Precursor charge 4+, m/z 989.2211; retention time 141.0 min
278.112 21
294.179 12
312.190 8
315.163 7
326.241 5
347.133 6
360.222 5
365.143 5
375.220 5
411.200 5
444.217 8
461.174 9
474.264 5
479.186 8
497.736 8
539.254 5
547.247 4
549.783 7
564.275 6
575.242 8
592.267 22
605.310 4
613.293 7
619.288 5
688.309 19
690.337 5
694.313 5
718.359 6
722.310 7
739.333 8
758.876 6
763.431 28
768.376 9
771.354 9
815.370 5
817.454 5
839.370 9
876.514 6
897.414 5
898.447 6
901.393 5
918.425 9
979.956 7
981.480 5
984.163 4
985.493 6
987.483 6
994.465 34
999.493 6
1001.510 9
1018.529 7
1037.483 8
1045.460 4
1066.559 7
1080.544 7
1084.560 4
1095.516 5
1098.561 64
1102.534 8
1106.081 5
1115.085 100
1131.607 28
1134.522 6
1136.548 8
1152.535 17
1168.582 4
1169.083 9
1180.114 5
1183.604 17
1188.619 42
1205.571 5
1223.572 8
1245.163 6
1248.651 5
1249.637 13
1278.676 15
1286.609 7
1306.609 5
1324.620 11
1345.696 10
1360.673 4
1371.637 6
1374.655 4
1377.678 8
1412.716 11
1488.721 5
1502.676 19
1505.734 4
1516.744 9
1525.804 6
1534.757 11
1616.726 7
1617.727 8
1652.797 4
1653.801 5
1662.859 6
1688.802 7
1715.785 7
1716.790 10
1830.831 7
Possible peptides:
* TKDDDIPLTWDAMPANTTSQAFPITAGTPEYTEVEK - 0.90
Mods: none
Molecular formula: C174H265N41O62S
Calculated monoisotopic mass: 3952.8564 Da
Share of listed intensity explained: 26%
Cleavages seen: 15 of 35
Protein match: Poly [ADP-ribose] polymerase (parp14rs1, A0A671W0L9)
Location: 1614-1649
Species: Sparus aurata
Measured neutral mass: 3952.855 Da
Stretches of unproven order: T1-I6, P7-L8, W10-A12, P14-F22, P23-I24, T32-E33, V34-K36
Fragment assignments:
y3+ +VEK	375.22
y5+ +TE	605.31
y6+ +Y	768.38
y7+ +E	897.41
y8+ +P	994.47
y8++	497.74
y9+ +T	1095.52
y10+ +G	1152.54
y11+ +A	1223.57
y12+ +T	1324.62
y14+ +PI	1534.76
b6+	688.31
b8+ +PL	898.45
b9+ +T	999.49
b12+ +WDA	1371.64
b13+ +M	1502.68
y9-H2O++	539.25
y10-H2O+	1134.52
y11-H2O+	1205.57
y12-H2O+	1306.61
y14-H2O+	1516.74
y14-H2O++	758.88
b9-H2O+	981.48
b32-H2O++	1716.79
b34-H2O++	1830.83
PLT-H2O internal	294.18
PLT internal	312.19
PLTWD internal	613.29
Likely also present: NYSNIFPPSATLHLSNIPPSVVEDDLK (3+), giving b2+ 278.11, b3+ 365.14, b4+ 479.19, b5+ 592.27, y5+ 619.29, y6+ 718.36, b6+ 739.33, y9+ 1001.51, y10+ 1098.56, y13+ 1412.72, y14+ 1525.80, y15+ 1662.86

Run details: The origin of the sample is Sparus aurata. Protein digestion was performed with trypsin. The peptides were measured on Q Exactive.